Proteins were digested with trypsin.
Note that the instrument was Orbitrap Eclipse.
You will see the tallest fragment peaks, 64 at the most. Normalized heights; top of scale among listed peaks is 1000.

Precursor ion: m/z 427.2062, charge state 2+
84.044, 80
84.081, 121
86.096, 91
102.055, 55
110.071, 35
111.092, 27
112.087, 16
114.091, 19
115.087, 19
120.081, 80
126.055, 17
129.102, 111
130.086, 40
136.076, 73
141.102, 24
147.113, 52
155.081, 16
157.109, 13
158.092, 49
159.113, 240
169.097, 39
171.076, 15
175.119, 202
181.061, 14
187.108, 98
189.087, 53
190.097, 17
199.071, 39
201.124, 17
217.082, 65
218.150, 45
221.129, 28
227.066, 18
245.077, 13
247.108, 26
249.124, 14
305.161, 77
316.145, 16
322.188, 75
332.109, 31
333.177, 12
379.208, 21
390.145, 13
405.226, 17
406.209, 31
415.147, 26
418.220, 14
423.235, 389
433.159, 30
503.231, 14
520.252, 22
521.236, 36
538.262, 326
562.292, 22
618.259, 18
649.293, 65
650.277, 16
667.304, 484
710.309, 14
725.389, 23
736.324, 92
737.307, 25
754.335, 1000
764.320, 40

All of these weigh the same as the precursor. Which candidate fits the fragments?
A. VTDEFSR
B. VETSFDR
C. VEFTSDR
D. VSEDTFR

Answer D: VSEDTFR.

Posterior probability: 99%
Fragment annotation: 175.119 y1, 322.188 y2, 423.235 y3, 538.262 y4, 667.304 y5, 754.335 y6, 187.108 b2, 157.109 y1-H2O, 158.092 y1-NH3, 305.161 y2-NH3, 405.226 y3-H2O, 406.209 y3-NH3, 520.252 y4-H2O, 521.236 y4-NH3, 649.293 y5-H2O, 650.277 y5-NH3, 736.324 y6-H2O, 737.307 y6-NH3, 169.097 b2-H2O, 159.113 a2, 189.087 int(SE-CO), 199.071 int(SE-H2O), 217.082 int(SE), 221.129 int(TF-CO), 227.066 int(ED-H2O), 245.077 int(ED), 249.124 int(TF), 332.109 int(SED), 433.159 int(SEDT), 84.044 imm. E-H2O, 102.055 imm. E, 112.087 imm. R-NH3, 120.081 imm. F